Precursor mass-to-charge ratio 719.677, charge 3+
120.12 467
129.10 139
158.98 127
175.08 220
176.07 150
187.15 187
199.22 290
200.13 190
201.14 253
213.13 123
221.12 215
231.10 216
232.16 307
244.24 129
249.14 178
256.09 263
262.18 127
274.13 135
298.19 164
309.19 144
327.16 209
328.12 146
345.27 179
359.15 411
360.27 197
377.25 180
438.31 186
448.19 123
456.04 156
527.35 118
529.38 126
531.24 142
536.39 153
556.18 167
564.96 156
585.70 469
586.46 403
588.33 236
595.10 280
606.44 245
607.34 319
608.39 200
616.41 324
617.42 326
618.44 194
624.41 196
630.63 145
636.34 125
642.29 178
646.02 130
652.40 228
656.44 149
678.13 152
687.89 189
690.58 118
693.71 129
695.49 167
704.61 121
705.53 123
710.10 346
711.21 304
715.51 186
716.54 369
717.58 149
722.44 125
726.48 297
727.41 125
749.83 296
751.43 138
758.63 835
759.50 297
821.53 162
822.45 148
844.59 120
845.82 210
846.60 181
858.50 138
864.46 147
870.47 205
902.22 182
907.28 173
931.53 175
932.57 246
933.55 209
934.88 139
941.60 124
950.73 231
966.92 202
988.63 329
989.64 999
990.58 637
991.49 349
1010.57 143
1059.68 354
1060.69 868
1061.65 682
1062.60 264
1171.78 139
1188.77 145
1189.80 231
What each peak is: 158.98 a_2+ | 175.08 y_1+ | 187.15 b_2+ | 256.09 b_3-H2O+ | 274.13 b_3+ | 327.16 b_4-H2O+ | 345.27 b_4+ | 536.39 y_4+ | 607.34 y_5+ | 642.29 b_7+ | 710.10 y_13++ | 758.63 y_14++ | 821.53 y_7+ | 858.50 y_16++ | 907.28 y_17++
Leading candidate: DASAPSLPPNAGEETLAM(ox)VDR
Probability: 99%
Close rivals: none close
Molecular formula: C89H145N25O35S
Theoretical neutral mass: 2156.0056 Da
Source protein: Succinate dehydrogenase [ubiquinone] flavoprotein subunit, mitochondrial (TGME49_215590, A0A125YI83)
Position in protein: 498-518
Neutral mass: 2156.009 Da
Stretches of unproven order: D1-A2, S6-L7, P9-E14, T15-L16, M18-D20

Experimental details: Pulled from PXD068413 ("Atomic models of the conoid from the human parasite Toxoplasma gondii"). Species: Toxoplasma gondii. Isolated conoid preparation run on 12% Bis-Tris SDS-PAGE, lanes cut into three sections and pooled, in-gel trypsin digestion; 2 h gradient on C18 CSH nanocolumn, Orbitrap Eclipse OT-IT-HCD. Protease for the digest: trypsin. For these measurements the instrument was Orbitrap Eclipse. Fragments were measured at unit resolution, so match them within 0.5 m/z.